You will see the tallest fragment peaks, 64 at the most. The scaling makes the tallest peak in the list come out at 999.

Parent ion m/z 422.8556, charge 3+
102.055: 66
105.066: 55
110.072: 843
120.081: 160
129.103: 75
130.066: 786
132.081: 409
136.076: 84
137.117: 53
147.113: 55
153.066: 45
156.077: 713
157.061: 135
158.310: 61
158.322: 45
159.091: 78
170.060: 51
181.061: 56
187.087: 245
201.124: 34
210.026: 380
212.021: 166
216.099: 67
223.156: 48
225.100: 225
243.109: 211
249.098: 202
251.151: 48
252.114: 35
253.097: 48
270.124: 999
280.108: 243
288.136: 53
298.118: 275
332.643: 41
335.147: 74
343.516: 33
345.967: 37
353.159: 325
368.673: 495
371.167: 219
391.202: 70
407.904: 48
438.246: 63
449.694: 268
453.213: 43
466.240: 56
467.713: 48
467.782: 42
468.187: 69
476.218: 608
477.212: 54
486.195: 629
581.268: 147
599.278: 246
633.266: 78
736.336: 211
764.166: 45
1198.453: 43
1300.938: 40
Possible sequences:
  EWSQHIN(deam)GASH 99%
Theoretical neutral mass: 1265.5425 Da
Precursor error: +1.9 ppm
Taxon: Homo sapiens
Neutral mass: 1265.545 Da
Explained peaks: 102.055 [a1]; 110.072 [imm. H]; 156.077 [y1]; 159.091 [imm. W]; 216.099 [int(SQ)]; 223.156 [int(HI-28)]; 225.100 [y2-18]; 243.109 [y2]; 251.151 [int(HI)]; 288.136 [a2]; 298.118 [b2-18]; 353.159 [y4-18]; 368.673 [y7^2+]; 371.167 [y4]; 466.240 [int(SQHI)]; 468.187 [y5-18]; 476.218 [y9^2+]; 477.212 [b8^2+]; 486.195 [y5]; 581.268 [y6-18]; 599.278 [y6]; 736.336 [y7]

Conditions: Origin (species): Homo sapiens. Frag. method: HCD.